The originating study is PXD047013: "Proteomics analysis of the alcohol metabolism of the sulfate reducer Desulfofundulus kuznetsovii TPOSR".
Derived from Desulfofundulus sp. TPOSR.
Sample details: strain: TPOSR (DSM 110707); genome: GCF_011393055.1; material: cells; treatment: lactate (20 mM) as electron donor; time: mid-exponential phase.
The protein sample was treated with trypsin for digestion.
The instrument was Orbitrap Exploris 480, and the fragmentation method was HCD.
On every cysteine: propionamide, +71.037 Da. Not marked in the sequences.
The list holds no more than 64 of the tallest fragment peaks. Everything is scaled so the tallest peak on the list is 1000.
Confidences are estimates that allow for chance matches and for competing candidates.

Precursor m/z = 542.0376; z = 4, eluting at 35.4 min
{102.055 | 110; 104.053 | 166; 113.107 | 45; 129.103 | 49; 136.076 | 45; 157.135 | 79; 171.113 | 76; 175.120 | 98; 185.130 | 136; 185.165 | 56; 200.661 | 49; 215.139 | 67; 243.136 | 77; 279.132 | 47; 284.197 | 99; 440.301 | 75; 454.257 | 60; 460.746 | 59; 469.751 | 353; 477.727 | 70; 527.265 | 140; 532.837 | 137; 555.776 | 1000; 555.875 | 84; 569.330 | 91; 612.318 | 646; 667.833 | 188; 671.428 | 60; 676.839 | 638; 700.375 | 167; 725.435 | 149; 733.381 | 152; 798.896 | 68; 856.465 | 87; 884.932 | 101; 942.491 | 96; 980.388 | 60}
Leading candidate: IAVLGDMLELGDEAQAAHRR [99%]
PTMs: none
Monoisotopic mass: 2164.1059 Da
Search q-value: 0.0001
Precursor neutral mass: 2164.121 Da
Residues the ladder does not order: I1-A2, G5-D6, E13-R19
Peak identities:
* 175.120 = y1
* 469.751 = y8++
* 527.265 = y9++
* 555.776 = y10++
* 612.318 = y11++
* 676.839 = y12++
* 733.381 = y13++
* 798.896 = y14++
* 884.932 = y16++
* 185.130 = b2
* 284.197 = b3
* 569.330 = b6
* 700.375 = b7
* 942.491 = b9
* 460.746 = y8-H2O++
* 667.833 = y12-H2O++
* 157.135 = a2
* 171.113 = internal-AV
* 215.139 = internal-LE-CO
* 243.136 = internal-LE
* 102.055 = imm(E)
* 104.053 = imm(M)